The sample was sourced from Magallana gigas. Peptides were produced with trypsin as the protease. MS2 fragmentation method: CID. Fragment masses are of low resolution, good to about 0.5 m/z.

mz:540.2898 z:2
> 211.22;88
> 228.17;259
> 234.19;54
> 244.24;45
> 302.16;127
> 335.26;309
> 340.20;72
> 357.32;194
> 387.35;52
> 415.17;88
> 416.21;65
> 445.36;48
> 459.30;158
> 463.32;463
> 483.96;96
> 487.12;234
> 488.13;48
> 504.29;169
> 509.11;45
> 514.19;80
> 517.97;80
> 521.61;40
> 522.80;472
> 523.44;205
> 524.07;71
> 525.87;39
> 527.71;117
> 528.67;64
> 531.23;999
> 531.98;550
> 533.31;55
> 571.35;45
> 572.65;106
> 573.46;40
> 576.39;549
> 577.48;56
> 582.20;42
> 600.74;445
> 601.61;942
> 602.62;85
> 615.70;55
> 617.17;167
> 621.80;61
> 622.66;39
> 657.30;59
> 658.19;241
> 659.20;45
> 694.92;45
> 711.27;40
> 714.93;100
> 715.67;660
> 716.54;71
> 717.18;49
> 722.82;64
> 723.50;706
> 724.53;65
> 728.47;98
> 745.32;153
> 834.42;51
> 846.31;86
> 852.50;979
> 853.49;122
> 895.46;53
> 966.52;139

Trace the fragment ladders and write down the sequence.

The precursor ion (m/z 540.2898, charge 2+) has a neutral mass of 1078.565 Da.

Starting from water plus a proton (19.018), the y series reads from the C-terminus:
y2 234.19: +215.17 = tentatively K/Q + S, or N + T, order unknown
y3 335.26: +101.07 = T
y4 463.32: +128.06 = K/Q
y5 576.39: +113.07 = L/I
y6 723.50: +147.11 = F
y7 852.50: +129.00 = E
y8 966.52: +114.02 = N
How far from the last y ion to MH+? 113.05 = L/I

b-ion series, N-terminus onward, starting at 1.007 (a proton):
b2 228.17: +227.16 = tentatively A + R, or K/Q + V, or L/I + N, order unknown
b3 357.32: +129.15 = E
b4 504.29: +146.97 = F
b6 745.32: +241.03 = tentatively K/Q + L/I, order unknown
Remainder from the last b ion to MH+ minus water: 316.24 = an open gap

Reading, N- to C-terminus: LNEFL(K/Q)T[215.17 Da] (unresolved stretches are given as masses). L = Leu or Ile.

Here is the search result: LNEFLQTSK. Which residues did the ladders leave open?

Gap 215.17 -> SK (215.127)
Peptide mass: 1078.566 Da (calculated).

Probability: 0.99
Peak annotations: y2 = 234.19, y3 = 335.26, y4 = 463.32, y5 = 576.39, y6 = 723.50, y7 = 852.50, y8 = 966.52, y8++ = 483.96, b2 = 228.17, b3 = 357.32, b4 = 504.29, b6 = 745.32, y4-H2O = 445.36, y7-H2O = 834.42, b2-NH3 = 211.22, b3-NH3 = 340.20, b6-NH3 = 728.47, precursor-H2O++ = 531.23, y5 isotope = 577.48, y6 isotope = 724.53, y7 isotope = 853.49